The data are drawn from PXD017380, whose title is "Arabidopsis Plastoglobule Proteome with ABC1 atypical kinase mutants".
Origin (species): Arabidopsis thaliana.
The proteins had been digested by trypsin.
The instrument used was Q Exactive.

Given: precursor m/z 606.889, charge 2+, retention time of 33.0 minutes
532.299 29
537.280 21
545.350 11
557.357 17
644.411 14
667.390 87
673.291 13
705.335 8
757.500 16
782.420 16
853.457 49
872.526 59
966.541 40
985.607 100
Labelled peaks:
ion	m/z
y5	545.350
y6	644.411
y7	757.500
y8	872.526
y9	985.607
y10++	557.357
Call: VKIDLVTGIVR
Conf.: 0.99
Modifications: none
Formula: C55H101N15O15
Monoisotopic mass: 1211.7602 Da
Matched intensity: 45%
Backbone bonds with an ion: 6 of 10
Stretches of unproven order: T7-R11